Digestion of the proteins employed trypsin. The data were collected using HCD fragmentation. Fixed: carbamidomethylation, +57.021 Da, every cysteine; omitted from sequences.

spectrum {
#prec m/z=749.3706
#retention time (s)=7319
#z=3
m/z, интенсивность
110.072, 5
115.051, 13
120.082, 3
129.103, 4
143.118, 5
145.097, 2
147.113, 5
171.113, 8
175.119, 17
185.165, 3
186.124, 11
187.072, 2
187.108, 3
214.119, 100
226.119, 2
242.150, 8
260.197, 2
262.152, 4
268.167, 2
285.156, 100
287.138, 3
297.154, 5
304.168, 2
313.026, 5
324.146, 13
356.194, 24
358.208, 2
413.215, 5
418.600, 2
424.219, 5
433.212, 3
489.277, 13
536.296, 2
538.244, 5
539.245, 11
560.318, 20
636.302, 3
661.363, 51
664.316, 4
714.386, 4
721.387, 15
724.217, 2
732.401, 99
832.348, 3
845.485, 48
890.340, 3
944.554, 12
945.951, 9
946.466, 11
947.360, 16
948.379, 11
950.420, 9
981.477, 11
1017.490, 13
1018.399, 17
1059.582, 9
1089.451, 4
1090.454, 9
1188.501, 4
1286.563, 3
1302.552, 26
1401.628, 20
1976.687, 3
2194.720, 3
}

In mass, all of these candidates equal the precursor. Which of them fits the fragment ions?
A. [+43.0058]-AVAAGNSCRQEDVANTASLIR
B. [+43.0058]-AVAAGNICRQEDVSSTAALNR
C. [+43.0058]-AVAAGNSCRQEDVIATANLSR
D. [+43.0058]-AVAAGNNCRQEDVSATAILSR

C
The matched b and y ions number 13 for A, 9 for B, 18 for C and 9 for D.

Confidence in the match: almost certain, 99%
Labelled peaks:
175.119,y1
262.152,y2
489.277,y4
560.318,y5
661.363,y6
732.401,y7
845.485,y8
944.554,y9
1059.582,y10
945.951,y17++
981.477,y18++
115.051,b1
214.119,b2
285.156,b3
356.194,b4
413.215,b5
1302.552,b12
1401.628,b13
358.208,y3-NH3
714.386,y7-H2O
186.124,a2
143.118,int VA-CO
171.113,int VA
242.150,int VAA
287.138,int TAN